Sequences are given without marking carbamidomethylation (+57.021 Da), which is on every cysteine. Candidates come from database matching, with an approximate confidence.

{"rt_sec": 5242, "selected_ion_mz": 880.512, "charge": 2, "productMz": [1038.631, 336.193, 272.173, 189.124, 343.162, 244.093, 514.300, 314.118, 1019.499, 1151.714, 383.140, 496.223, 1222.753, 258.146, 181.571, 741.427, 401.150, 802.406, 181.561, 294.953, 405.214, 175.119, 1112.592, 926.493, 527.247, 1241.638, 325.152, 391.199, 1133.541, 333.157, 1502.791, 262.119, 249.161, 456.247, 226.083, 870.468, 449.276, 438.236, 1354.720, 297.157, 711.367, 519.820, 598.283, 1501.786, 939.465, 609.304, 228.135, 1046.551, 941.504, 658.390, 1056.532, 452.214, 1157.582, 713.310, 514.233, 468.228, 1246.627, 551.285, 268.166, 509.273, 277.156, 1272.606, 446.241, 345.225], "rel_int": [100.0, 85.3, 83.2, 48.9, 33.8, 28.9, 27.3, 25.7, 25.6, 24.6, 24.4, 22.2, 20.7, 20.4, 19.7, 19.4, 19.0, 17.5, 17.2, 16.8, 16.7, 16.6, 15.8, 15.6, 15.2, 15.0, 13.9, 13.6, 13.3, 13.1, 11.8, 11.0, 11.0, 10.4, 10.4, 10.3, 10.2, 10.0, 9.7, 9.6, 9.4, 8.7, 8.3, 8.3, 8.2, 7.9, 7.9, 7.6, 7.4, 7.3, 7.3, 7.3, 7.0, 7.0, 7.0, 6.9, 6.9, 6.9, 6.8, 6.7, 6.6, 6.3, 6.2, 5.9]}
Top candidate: YINFALPK(ac)LAIEK(ac)R
How sure: 0.90
Modified residues: acetylation on K8 and acetylation on K13
Calculated monoisotopic mass: 1759.0032 Da
Explained intensity: 22%
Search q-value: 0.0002
Ions assigned: 1038.63 [y8+], 1151.71 [y9+], 1222.75 [y10+], 175.12 [y1+], 391.20 [b3+], 333.16 [int(NFA)], 249.16 [a2+], 519.82 [y8++], 609.30 [b5+], 658.39 [y5+], 277.16 [b2+], 446.24 [int(INFA)], 345.23 [y2+]

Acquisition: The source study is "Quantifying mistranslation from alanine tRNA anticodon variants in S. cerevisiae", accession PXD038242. The sample was taken from Saccharomyces cerevisiae. Sample conditions: material: cells; medium: medium lacking leucine and uracil. Digestion protease: trypsin. The mass spectrometer used was Orbitrap Eclipse, with HCD as the fragmentation method.